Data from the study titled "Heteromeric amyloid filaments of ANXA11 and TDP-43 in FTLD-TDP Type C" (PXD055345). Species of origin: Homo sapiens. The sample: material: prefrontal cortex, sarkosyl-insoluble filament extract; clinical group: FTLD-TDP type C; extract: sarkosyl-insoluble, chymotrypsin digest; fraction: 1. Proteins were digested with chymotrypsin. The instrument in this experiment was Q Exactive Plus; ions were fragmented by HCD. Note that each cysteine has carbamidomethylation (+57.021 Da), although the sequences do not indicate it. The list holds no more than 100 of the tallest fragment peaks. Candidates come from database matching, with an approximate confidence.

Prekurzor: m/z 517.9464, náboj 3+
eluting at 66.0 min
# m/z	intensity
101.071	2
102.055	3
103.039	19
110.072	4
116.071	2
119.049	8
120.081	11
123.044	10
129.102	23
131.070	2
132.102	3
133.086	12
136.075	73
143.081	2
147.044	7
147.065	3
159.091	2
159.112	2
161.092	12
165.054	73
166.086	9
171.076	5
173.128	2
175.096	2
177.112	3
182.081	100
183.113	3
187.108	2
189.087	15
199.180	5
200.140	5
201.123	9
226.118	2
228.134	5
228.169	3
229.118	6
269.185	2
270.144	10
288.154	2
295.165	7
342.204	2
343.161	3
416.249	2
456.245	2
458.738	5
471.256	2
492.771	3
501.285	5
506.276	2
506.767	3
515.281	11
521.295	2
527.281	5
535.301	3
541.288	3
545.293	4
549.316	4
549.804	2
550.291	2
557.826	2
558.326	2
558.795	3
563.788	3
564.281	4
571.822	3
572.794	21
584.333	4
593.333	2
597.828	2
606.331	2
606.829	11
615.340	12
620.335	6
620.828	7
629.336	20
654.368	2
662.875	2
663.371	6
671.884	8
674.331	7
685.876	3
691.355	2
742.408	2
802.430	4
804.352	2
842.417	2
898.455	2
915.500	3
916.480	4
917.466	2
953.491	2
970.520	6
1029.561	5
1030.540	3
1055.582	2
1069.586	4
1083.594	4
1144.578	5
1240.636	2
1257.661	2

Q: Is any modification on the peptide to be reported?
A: No modification to report.

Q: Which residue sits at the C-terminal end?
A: Y, tyrosine.

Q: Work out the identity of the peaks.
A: 182.081 [y1], 295.165 [y2], 189.087 [b2], 288.154 [b3], 416.249 [b4], 545.293 [b5], 674.331 [b6], 802.430 [b7], 916.480 [b8], 458.738 [b8^2+], 1029.561 [b9], 515.281 [b9^2+], 1144.578 [b10], 572.794 [b10^2+], 1257.661 [b11], 629.336 [b11^2+], 685.876 [b12^2+], 171.076 [b2-H2O], 270.144 [b3-H2O], 527.281 [b5-H2O], 898.455 [b8-H2O], 506.276 [b9-H2O^2+], 506.767 [b9-NH3^2+], 563.788 [b10-H2O^2+], 564.281 [b10-NH3^2+], 1240.636 [b11-NH3], 620.335 [b11-H2O^2+], 620.828 [b11-NH3^2+], 161.092 [a2], 159.112 [internal SV-CO], 187.108 [internal SV], 200.140 [internal NL-CO], 201.123 [internal LD-CO], 228.134 [internal NL], 228.169 [internal VK], 229.118 [internal LD], 342.204 [internal LDL], 343.161 [internal NLD], 456.245 [internal NLDL], 471.256 [internal KNLD], 102.055 [imm(E)], 136.075 [imm(Y)]

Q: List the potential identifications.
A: TSVKEEKNLDLLY
ID confidence: 0.99